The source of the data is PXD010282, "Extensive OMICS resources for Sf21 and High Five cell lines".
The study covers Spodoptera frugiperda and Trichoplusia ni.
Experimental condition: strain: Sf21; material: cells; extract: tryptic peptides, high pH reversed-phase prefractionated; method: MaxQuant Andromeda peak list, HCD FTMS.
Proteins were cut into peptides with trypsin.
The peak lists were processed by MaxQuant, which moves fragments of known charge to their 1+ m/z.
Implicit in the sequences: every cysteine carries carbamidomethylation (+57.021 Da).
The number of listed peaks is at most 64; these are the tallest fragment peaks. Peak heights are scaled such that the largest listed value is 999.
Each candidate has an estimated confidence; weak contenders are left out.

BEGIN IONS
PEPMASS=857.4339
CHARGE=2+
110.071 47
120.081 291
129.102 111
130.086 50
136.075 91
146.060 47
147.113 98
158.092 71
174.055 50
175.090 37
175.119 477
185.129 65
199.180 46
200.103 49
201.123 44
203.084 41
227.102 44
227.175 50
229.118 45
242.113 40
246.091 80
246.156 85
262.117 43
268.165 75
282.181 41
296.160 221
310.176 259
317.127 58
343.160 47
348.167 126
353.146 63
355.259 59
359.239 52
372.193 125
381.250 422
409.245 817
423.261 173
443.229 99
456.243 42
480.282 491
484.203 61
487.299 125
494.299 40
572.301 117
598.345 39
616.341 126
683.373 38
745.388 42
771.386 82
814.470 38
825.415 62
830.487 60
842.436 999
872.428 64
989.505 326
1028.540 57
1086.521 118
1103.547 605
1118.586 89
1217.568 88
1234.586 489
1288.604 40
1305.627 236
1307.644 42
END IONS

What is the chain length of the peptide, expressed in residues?
15 residues long.

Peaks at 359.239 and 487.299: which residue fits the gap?
The match is glutamine (Q): gap 128.060, residue mass 128.059.

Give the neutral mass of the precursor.
Mass (neutral) 1712.853 Da, computed as (m/z − 1.00728) × 2.

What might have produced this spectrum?
1. [-17.0265]-QALLAMNFPEEQLAR, probability 0.99

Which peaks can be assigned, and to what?
842.44 y(7); 409.25 b(4); 1103.55 y(9); 480.28 b(5); 1234.59 y(10); 175.12 y(1); 381.25 a(4); 989.51 y(8); 120.08 immonium F; 1305.63 y(11); 296.16 b(3); 616.34 y(5); 487.30 y(4); 1086.52 y(9)-NH3; 1217.57 y(10)-NH3; 246.16 y(2); 246.09 int(MN); 268.17 a(3); 158.09 y(1)-NH3; 185.13 int(AL); 872.43 b(8); 825.42 y(7)-NH3; 484.20 int(PEEQ); 317.13 int(AMN); 359.24 y(3); 227.18 int(LL); 199.18 int(LL-CO); 227.10 int(PE); 262.12 int(NF); 745.39 y(6); 203.08 int(AM); 1288.60 y(11)-NH3; 175.09 int(AM-CO)

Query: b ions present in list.
b3, b4, b5 and b8.

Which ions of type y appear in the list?
y1, y2, y3, y4, y5, y6, y7, y8, y9, y10 and y11.